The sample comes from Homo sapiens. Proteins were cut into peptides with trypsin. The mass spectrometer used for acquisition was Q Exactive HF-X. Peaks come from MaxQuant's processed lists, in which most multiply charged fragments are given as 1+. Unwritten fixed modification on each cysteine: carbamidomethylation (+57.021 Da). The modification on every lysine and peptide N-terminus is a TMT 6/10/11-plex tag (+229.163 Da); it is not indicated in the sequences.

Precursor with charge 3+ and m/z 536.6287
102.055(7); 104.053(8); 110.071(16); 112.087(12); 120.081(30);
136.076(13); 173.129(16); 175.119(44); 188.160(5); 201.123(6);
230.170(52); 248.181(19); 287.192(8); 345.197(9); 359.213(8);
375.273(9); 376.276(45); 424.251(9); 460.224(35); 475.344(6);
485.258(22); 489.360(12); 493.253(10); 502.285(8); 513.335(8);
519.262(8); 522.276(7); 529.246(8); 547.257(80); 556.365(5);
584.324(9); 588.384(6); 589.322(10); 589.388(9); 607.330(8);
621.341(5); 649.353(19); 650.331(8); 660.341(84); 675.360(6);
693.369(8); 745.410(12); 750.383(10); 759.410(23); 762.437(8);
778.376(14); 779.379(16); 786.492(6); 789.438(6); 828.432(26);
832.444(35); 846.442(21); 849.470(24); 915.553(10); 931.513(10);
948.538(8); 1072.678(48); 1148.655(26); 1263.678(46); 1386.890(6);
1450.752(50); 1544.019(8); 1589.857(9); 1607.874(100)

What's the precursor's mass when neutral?
Mass (neutral) 1606.864 Da, computed as (m/z − 1.00728) × 3.

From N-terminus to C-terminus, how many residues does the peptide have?
12 residues in total.

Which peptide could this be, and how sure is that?
DDSLVSIFGNRR
Est. probability: 0.99

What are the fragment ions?
| m/z | ion |
|---|---|
| 175.12 | y1 +R |
| 502.29 | y4 +GNR |
| 649.35 | y5 +F |
| 762.44 | y6 +I |
| 849.47 | y7 +S |
| 948.54 | y8 +V |
| 1148.66 | y10 +SL |
| 1263.68 | y11 +D |
| 345.20 | b1 +D |
| 460.22 | b2 +D |
| 547.26 | b3 +S |
| 660.34 | b4 +L |
| 759.41 | b5 +V |
| 846.44 | b6 +S |
| 485.26 | y4-NH3 |
| 745.41 | y6-NH3 |
| 832.44 | y7-NH3 |
| 931.51 | y8-NH3 |
| 529.25 | b3-H2O |
| 828.43 | b6-H2O |
| 519.26 | a3 |
| 1607.87 | parent |
| 173.13 | int. SL-CO |
| 201.12 | int. SL |
| 112.09 | immonium R-NH3 |
| 120.08 | immonium F |
| 230.17 | intact tag |

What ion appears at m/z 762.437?
For m/z 762.437, the assignment is y6: the last 6 residues (IFGNRR), charge 1+.

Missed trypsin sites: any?
1, on the C-terminal side of R11.

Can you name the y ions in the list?
y1, y4, y5, y6, y7, y8, y10 and y11.